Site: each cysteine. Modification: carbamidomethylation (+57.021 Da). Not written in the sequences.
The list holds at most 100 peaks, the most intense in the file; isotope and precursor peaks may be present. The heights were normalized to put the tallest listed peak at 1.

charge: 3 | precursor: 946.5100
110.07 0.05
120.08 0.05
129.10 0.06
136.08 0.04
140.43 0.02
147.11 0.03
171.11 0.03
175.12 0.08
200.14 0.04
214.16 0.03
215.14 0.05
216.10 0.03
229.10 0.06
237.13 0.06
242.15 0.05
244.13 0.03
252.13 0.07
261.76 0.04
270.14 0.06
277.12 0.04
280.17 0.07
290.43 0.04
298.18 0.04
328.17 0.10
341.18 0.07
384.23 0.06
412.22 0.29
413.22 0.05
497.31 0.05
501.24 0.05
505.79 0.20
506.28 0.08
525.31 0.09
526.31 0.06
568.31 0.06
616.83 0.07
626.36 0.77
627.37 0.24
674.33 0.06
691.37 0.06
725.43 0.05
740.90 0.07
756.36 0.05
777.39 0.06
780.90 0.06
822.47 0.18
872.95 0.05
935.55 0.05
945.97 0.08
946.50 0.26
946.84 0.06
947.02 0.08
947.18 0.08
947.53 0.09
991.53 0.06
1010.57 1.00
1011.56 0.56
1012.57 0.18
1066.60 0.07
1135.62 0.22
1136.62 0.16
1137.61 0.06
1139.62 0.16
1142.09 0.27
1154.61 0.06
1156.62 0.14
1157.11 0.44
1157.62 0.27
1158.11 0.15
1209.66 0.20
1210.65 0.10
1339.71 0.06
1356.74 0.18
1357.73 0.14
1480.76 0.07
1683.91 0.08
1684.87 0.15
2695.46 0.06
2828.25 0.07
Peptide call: IPATAAPSLLMSPMVFAQPTSVPPKER via the M+1 peak (confidence 90%)
Modified residues: none; Calculated mass: 2835.5027 Da; Share of listed intensity explained: 59%; Bonds covered: 11 of 26; Taxon: Homo sapiens; Neutral mass: 2836.508 Da (M+1 peak)
Peaks accounted for: 1010.57 (y(9)), 626.36 (y(5)), 1011.56 (y(9) M+1), 412.22 (int PATAA), 627.37 (y(5) M+1), 1135.62 (b(12)-H2O), 505.79 (y(9)^2), 1209.66 (y(11)), 1012.57 (y(9) M+2), 1356.74 (y(12)), 822.47 (b(9)), 1136.62 (b(12)-H2O M+1), 1156.62 (y(21)^2), 328.17 (int PMV), 1210.65 (y(11) M+1), 525.31 (b(6)), 175.12 (y(1)), 1683.91 (y(15)), 506.28 (y(9)^2 M+1), 280.17 (int PSL-H2O), 1066.60 (b(11)), 341.18 (int PATA), 252.13 (int PAT-H2O), 229.10 (int PM), 674.33 (int PMVFAQ), 1339.71 (y(12)-NH3), 270.14 (int PAT), 526.31 (b(6) M+1), 120.08 (Imm-F), 935.55 (b(10)), 725.43 (y(6)), 413.22 (int PATAA M+1), 298.18 (int PSL)

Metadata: Organism(s): Homo sapiens. Enzyme: trypsin. The experiment used HCD for fragmentation.